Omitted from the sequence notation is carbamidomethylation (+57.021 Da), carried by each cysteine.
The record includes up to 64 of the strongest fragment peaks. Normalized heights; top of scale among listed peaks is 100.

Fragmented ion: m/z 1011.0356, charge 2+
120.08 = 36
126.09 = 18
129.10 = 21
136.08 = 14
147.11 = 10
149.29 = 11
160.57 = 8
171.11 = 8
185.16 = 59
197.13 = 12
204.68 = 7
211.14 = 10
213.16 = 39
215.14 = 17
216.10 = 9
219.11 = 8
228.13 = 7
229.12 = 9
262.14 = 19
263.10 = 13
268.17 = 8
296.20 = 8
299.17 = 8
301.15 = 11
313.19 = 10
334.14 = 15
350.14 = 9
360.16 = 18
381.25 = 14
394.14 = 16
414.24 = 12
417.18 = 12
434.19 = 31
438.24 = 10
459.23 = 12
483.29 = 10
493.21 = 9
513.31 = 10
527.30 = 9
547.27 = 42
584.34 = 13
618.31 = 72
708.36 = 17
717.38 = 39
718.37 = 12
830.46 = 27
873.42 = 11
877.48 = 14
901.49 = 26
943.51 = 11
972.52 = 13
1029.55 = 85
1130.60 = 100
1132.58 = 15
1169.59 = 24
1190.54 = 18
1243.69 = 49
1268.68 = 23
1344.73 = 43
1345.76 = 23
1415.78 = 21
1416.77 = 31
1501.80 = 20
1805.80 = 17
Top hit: VIMDFATLTGAAIVALGDDK
Chance of being right: 0.99
Competing matches: none
Modified residues: none
Chemical formula: C90H149N21O29S
Calculated monoisotopic mass: 2020.0551 Da
Share of listed intensity explained: 65%
Observed mass: 2020.057 Da
Peptide ends: one end was not made by the enzyme
Interpreted peaks:
- imm F, 120.08
- y(1)-H2O, 129.10
- y(1), 147.11
- internal VA, 171.11
- a(2), 185.16
- internal TL-H2O, 197.13
- b(2), 213.16
- internal TL, 215.14
- internal FA, 219.11
- y(2), 262.14
- internal DF, 263.10
- internal TGAA, 301.15
- internal GAAI, 313.19
- internal DFA, 334.14
- internal IMD, 360.16
- internal MDF, 394.14
- y(4), 434.19
- b(4), 459.23
- y(5), 547.27
- y(6), 618.31
- y(7), 717.38
- y(8), 830.46
- y(9), 901.49
- y(10), 972.52
- y(11), 1029.55
- y(12), 1130.60
- y(13), 1243.69
- y(14), 1344.73
- y(15), 1415.78

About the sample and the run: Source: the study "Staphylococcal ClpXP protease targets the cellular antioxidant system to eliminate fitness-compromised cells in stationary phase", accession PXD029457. The sample originates from Staphylococcus aureus. The proteins had been digested by trypsin. Run on Orbitrap Fusion Lumos.